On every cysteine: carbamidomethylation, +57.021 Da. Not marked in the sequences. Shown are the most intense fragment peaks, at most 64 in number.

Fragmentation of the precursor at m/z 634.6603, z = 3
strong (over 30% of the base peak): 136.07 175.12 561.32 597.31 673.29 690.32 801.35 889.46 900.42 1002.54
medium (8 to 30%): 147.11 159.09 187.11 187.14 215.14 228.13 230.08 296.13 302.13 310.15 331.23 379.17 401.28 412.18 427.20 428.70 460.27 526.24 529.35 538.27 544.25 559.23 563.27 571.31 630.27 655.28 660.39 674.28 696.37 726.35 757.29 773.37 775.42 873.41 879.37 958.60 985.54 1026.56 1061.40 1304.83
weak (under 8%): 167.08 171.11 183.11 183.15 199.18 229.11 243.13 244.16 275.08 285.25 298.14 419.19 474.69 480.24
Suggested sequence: TAHSFEQVLNDVTEAIK
Conf.: 99%
Molecular formula: C83H132N22O29
Theoretical neutral mass: 1900.9531 Da
Mass error: +3.2 ppm
Explained intensity: 49%
Bonds covered: 12 of 16
Protein match: non-specific serine/threonine protein kinase (MEDL_22168, A0A8S3RNK1)
Position in protein: 201-217
Protein's organism: Mytilus edulis
Explained peaks:
y1: 147.11
internal-QV: 228.13
internal-ND: 230.08
internal-TEA: 302.13
b3: 310.15
y3: 331.23
b4-H2O: 379.17
y4: 460.27
b5-H2O: 526.24
b5: 544.25
y5: 561.32
b6-H2O: 655.28
y6: 660.39
b6: 673.29
y7: 775.42
b7: 801.35
y8: 889.46
b8: 900.42
y9: 1002.54

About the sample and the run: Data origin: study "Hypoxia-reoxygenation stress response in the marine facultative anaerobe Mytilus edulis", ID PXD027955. Organism of origin: Mytilus edulis. Sample details: material: digestive gland mitochondria; extract: phosphoprotein enrichment; treatment: normoxic control. The proteins had been digested by trypsin. Run on Q Exactive.